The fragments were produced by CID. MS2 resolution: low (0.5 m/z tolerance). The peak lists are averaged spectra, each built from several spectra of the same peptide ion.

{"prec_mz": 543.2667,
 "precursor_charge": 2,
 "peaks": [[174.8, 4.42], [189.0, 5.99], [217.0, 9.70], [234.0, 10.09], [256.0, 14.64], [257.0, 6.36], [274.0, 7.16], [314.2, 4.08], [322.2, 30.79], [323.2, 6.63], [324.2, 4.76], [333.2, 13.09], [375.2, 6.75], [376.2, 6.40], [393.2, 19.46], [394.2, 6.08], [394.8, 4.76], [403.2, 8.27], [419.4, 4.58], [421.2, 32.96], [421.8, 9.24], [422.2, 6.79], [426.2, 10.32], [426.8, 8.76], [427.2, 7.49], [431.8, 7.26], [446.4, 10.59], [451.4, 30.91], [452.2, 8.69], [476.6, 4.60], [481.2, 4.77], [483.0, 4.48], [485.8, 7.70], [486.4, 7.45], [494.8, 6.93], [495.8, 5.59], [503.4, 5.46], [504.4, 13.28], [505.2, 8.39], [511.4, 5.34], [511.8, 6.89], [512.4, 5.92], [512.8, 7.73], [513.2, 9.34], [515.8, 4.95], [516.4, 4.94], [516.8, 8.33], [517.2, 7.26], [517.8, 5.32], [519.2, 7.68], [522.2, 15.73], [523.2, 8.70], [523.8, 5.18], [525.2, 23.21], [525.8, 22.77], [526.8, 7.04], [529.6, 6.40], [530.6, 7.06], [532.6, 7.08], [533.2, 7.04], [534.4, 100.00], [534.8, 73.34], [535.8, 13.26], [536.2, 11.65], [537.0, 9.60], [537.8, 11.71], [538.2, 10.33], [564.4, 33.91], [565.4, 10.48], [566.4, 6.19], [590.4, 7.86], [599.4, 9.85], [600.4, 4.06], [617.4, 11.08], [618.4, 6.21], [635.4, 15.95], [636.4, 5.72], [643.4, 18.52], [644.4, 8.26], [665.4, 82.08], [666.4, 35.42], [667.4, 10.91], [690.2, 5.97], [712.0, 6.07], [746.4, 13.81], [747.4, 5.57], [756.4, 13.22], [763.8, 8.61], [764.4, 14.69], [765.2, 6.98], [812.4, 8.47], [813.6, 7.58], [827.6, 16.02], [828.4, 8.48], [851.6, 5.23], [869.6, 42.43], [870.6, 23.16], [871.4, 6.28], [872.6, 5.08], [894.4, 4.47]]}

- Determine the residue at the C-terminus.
  Arginine, R.

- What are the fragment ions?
  b2 (217.0), y2 (322.2), y5++ (333.2), a4 (393.2), b4-H2O (403.2), b4 (421.2), y3 (451.4), y3 isotope (452.2), b5 (522.2), prec-H2O++ (534.4), y4 (564.4), y4 isotope (565.4), b6-H2O (617.4), b6 (635.4), b6 isotope (636.4), y5 (665.4), y5 isotope (666.4), b7-H2O (746.4), b7-H2O isotope (747.4), b7 (764.4), y6 (812.4), y7 (869.6), y7 isotope (870.6)

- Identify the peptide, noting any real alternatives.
  DTGFTLEFR (confidence 99%)

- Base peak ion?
  m/z: 534.4 | Ion: prec-H2O++ | Description: the whole peptide after loss of water